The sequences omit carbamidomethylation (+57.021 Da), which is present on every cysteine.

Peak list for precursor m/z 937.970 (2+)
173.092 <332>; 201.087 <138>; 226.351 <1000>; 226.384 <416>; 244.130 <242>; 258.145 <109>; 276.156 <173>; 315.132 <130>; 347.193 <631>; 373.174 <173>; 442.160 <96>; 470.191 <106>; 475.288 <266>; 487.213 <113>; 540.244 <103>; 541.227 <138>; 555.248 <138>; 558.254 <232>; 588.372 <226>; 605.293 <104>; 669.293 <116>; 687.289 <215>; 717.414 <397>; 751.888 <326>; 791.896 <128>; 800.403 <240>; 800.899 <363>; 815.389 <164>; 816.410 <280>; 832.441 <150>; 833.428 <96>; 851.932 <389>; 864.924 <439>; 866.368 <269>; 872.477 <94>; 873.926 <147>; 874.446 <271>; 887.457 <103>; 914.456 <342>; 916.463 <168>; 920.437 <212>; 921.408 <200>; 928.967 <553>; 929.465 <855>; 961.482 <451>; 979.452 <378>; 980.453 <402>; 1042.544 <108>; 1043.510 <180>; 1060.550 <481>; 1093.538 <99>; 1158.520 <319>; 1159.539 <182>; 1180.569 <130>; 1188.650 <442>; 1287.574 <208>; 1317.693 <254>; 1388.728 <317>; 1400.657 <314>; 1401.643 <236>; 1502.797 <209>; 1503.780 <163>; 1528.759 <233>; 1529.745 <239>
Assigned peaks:
173.092,b2
201.087,int(AE)
244.130,b3
258.145,y2-H2O
276.156,y2
315.132,int(AEN)
347.193,y3
373.174,b4
470.191,b5-NH3
475.288,y4
487.213,b5
540.244,b6-H2O
541.227,b6-NH3
558.254,b6
588.372,y5
669.293,b7-H2O
687.289,b7
717.414,y6
751.888,y13 2+
791.896,b15-NH3 2+
800.403,b15 2+
800.899,b15 2+ M+1
815.389,b8
816.410,y14 2+
832.441,y7
851.932,y15 2+
864.924,b16 2+
887.457,y16 2+
914.456,b9
928.967,precursor-H2O 2+
929.465,precursor-NH3 2+
961.482,y8
1042.544,y9-H2O
1043.510,b10
1060.550,y9
1158.520,b11
1188.650,y10
1287.574,b12
1317.693,y11
1388.728,y12
1400.657,b13
1528.759,b14
Matches:
1. TAAENAEKVEDELKAEK, probability 99%
PTMs: none
Molecular formula: C78H131N21O32
Theoretical neutral mass: 1873.9269 Da
Source protein: Leucine-rich repeat flightless-interacting protein 2 (LRRFIP2, Q9Y608)
Location: 663-679
Protein's organism: Homo sapiens
Order taken from the database: none

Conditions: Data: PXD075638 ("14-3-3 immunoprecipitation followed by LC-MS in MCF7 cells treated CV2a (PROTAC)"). This sample is of Homo sapiens origin. Pan-14-3-3 antibody immunoprecipitation from 1 mg lysate on protein A/G magnetic beads, on-bead trypsin digestion, C18 desalting; nanoLC C18 50 cm, 68 min gradient, Orbitrap Exploris 480, DDA HCD positive mode. Sample details: strain: MCF7; material: cells; extract: pan-14-3-3 immunoprecipitation. Enzyme: trypsin. Spectra were recorded on Orbitrap Exploris 480 using HCD fragmentation.